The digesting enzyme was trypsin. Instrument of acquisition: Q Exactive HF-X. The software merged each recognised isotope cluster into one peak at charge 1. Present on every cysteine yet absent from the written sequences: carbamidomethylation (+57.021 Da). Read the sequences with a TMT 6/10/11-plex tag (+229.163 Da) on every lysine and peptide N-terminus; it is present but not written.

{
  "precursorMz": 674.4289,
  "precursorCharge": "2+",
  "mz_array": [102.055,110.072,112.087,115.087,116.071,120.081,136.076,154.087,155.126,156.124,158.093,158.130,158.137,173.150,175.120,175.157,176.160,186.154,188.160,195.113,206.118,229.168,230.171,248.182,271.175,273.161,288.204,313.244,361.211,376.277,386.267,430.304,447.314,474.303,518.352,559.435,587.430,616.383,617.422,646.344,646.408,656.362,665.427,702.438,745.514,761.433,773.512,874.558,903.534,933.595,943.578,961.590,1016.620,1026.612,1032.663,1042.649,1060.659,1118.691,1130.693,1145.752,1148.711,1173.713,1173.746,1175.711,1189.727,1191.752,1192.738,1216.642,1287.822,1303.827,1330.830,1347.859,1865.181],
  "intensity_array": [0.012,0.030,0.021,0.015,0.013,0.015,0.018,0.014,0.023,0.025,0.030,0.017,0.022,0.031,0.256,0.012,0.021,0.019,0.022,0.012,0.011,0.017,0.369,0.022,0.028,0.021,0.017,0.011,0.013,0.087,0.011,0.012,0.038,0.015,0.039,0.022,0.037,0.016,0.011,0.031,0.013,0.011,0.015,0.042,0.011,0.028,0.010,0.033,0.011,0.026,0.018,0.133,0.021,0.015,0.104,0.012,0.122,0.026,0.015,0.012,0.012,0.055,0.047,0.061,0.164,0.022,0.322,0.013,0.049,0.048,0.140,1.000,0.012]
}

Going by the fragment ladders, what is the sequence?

The precursor's neutral mass is 1346.843 Da, given m/z 674.4289 and charge 2+.

y ions read from the C-terminal end; the starting point is water plus a proton (19.018):
y1 175.120: +156.102 = R
y2 288.204: +113.084 = L/I
y 474.303: +186.099 = a gap consistent with W, or S + V
y 761.433: +287.130 = a gap consistent with M + R, or T + W
MH+ minus the last y ion: 586.42 = K(+229.16) with the terminal +229.16

Series: b; read from: N-terminus; start: a proton (1.007):
b1 587.430: +586.423 = K(+229.16) with the terminal +229.16
b2 773.512: +186.082 = W
b3 874.558: +101.046 = T
b4 961.590: +87.032 = S
b5 1060.659: +99.069 = V
b6 1173.746: +113.087 = L/I
From the final b ion to the whole peptide (MH+ minus water): 156.09 = R

The spectrum is assigned to KWTSVIR, calculated mass 1346.844 Da. Note that the steps do not separate L from I.

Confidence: confident
Annotated peaks:
mz,ion
175.12,y1
288.20,y2
474.30,y4
761.43,y6
587.43,b1
773.51,b2
874.56,b3
961.59,b4
1060.66,b5
1173.75,b6
158.09,y1-NH3
271.18,y2-NH3
943.58,b4-H2O
1042.65,b5-H2O
559.44,a1
745.51,a2
933.60,a4
1032.66,a5
1145.75,a6
665.43,precursor-H2O++
1347.86,precursor
112.09,R-NH3 immonium
230.17,whole tag